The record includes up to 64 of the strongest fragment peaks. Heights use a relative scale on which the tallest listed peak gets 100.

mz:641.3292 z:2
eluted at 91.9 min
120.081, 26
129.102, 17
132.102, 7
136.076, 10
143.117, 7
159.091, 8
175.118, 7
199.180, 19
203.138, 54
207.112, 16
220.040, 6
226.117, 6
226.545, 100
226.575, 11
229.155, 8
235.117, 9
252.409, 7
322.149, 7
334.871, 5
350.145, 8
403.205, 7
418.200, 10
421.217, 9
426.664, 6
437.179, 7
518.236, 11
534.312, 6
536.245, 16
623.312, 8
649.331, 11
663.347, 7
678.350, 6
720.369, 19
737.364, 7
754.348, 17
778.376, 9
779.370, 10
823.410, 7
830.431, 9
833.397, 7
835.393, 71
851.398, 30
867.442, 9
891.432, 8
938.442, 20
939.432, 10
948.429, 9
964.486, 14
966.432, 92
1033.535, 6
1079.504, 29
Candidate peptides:
- DPHSVLEGMIIA	near certain
Mods: none; Chemical formula: C56H92N14O18S; Calculated mass: 1280.6435 Da; Mass error: +0.3 ppm; Backbone bonds with an ion: 8 of 11; Protein: 4Fe-4S dicluster domain-containing protein (CBS1_01715, A0ABX5QUE9); Position in protein: 239-250; Protein's organism: Fervidobacterium changbaicum; Observed mass: 1280.644 Da; Specificity: one end was not made by the enzyme; Residues the ladder does not order: D1-H3, I11-A12
Identified fragments:
120.081, 26 "n/a"
129.102, 17 "n/a"
132.102, 7 "n/a"
136.076, 10 "n/a"
143.117, 7 "n/a"
159.091, 8 "n/a"
175.118, 7 "n/a"
199.180, 19 "n/a"
203.138, 54 "y2"
207.112, 16 "n/a"
220.040, 6 "n/a"
226.117, 6 "n/a"
226.545, 100 "n/a"
226.575, 11 "n/a"
229.155, 8 "n/a"
235.117, 9 "int. PH"
252.409, 7 "n/a"
322.149, 7 "a3"
334.871, 5 "n/a"
350.145, 8 "b3"
403.205, 7 "n/a"
418.200, 10 "b8++"
421.217, 9 "int. PHSV"
426.664, 6 "n/a"
437.179, 7 "b4"
518.236, 11 "b5-H2O"
534.312, 6 "n/a"
536.245, 16 "b5"
623.312, 8 "n/a"
649.331, 11 "b6"
663.347, 7 "int. PHSVLE"
678.350, 6 "n/a"
720.369, 19 "n/a"
737.364, 7 "n/a"
754.348, 17 "n/a"
778.376, 9 "b7"
779.370, 10 "n/a"
823.410, 7 "n/a"
830.431, 9 "n/a"
833.397, 7 "n/a"
835.393, 71 "b8"
851.398, 30 "n/a"
867.442, 9 "n/a"
891.432, 8 "n/a"
938.442, 20 "a9"
939.432, 10 "n/a"
948.429, 9 "b9-H2O"
964.486, 14 "n/a"
966.432, 92 "b9"
1033.535, 6 "n/a"
1079.504, 29 "n/a"

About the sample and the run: The biological source of the sample is Fervidobacterium changbaicum. The sample: strain: CBS-1; genome: CP026721. Enzyme: trypsin. The instrument was Orbitrap Exploris 480.